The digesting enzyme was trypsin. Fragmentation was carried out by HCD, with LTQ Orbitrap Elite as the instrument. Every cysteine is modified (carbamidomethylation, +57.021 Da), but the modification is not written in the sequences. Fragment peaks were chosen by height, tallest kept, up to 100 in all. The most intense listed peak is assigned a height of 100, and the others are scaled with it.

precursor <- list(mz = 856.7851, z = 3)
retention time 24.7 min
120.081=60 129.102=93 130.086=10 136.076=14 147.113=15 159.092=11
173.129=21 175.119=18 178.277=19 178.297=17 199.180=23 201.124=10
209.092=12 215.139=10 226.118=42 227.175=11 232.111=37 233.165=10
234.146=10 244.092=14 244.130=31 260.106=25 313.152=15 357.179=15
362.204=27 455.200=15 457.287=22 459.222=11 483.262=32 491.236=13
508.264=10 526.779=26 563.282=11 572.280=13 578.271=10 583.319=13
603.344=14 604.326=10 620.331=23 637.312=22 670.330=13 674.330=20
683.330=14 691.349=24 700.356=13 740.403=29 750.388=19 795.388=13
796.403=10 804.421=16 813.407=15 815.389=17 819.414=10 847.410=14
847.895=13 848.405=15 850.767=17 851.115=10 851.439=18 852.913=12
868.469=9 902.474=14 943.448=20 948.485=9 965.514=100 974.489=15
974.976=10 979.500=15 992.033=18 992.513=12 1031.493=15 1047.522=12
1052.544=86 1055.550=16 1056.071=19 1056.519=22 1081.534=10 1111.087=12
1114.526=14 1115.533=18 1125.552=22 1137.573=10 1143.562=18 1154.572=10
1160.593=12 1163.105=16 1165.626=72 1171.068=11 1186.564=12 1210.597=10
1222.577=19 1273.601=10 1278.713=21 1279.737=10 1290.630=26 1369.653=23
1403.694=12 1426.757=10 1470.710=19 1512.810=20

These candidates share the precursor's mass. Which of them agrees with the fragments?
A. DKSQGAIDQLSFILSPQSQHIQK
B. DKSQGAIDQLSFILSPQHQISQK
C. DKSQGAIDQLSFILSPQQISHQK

B (DKSQGAIDQLSFILSPQHQISQK). Ion types: b and y; matched: 23 for A, 26 for B and 23 for C.

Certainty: 0.99
Peak identities: 965.514 = y8, 129.102 = y1-H2O, 1052.544 = y9, 1165.626 = y10, 120.081 = immonium F, 226.118 = b2-H2O, 483.262 = y8++, 244.130 = b2, 740.403 = y6, 362.204 = y3, 526.779 = y9++, 1290.630 = b12, 691.349 = internal-PQHQIS, 199.180 = internal-IL-CO, 1056.519 = b10, 637.312 = b12-NH3++, 1125.552 = b11-H2O, 173.129 = internal-LS-CO, 1278.713 = y11, 1512.810 = y13, 943.448 = b9, 750.388 = b14-NH3++, 1143.562 = b11, 851.439 = y7-NH3, 815.389 = b8, 850.767 = parent-H2O+++, 1163.105 = y21++, 1055.550 = y19++, 313.152 = b3-H2O, 357.179 = internal-IDQ, 974.489 = b18-H2O++, 147.113 = y1, 603.344 = y5, 244.092 = internal-DQ, 683.330 = b7-NH3, 583.319 = y10++, 572.280 = b11++, 491.236 = internal-PQHQ, 700.356 = b7, 1111.087 = y20-NH3++, 1047.522 = b19++, 1403.694 = b13, 227.175 = internal-IL, 459.222 = b4, 563.282 = b11-H2O++, 201.124 = internal-LS, 130.086 = y1-NH3, 974.976 = b18-NH3++, 851.115 = parent-NH3+++, 1273.601 = b12-NH3, 948.485 = y8-NH3, 868.469 = y7